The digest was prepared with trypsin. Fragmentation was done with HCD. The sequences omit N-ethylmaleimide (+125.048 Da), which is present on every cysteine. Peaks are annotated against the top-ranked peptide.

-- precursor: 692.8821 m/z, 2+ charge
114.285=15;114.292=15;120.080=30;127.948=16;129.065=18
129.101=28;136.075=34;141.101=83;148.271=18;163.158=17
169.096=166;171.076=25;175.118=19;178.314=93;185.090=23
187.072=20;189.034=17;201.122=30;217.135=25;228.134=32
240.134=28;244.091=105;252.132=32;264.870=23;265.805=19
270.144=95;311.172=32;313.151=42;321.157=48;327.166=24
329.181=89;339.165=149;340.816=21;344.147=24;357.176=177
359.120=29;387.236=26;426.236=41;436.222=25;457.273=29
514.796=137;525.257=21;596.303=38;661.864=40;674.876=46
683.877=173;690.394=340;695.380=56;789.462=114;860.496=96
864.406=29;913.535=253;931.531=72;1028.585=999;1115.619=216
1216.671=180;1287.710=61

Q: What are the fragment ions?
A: 120.080 imm F, 141.101 a2, 169.096 b2, 175.118 y1, 185.090 SP internal, 201.122 LS internal, 240.134 PAA internal, 252.132 b3-H2O, 270.144 b3, 327.166 SPAA internal, 329.181 a4, 339.165 b4-H2O, 357.176 b4, 436.222 b5-H2O, 514.796 y10^2, 525.257 b6, 596.303 b7, 683.877 p-H2O^2, 690.394 y6, 695.380 b8, 789.462 y7, 860.496 y8, 913.535 y9-H2O, 931.531 y9, 1028.585 y10, 1115.619 y11, 1216.671 y12, 1287.710 y13

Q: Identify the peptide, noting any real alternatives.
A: PATSPAAVPAFLSR (0.99)